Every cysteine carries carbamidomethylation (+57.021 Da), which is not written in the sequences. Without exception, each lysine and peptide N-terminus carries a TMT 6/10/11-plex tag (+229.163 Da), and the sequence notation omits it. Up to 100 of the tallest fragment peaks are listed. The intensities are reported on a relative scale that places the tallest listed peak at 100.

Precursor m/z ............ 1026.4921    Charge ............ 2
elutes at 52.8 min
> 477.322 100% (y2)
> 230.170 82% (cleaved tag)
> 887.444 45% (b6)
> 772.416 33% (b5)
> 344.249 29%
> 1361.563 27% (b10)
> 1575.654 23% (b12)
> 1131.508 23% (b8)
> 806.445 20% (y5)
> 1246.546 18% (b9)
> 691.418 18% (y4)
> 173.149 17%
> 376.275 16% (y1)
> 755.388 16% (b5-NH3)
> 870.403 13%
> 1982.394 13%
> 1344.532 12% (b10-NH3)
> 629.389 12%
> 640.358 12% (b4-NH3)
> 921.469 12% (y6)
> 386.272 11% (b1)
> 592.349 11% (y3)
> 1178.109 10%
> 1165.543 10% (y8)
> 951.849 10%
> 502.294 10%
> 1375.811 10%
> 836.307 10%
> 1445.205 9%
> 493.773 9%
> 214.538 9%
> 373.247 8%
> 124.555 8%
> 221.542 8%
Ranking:
* RAAEDDEDDDVDTK [99%]
PTMs: only the fixed ones | Monoisotopic mass: 2050.9697 Da | Bonds covered: 9 of 13 | Residues the ladder does not order: A2-D5, E7-D8

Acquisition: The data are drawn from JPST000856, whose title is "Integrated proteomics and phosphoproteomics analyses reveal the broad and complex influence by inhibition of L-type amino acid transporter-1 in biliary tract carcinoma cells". The sample was sourced from Homo sapiens. Recorded for this sample: strain: HuCCT1; material: biliary tract cancer cells; extract: whole proteome. The protein sample was treated with trypsin for digestion. Analysis was carried out on Q Exactive.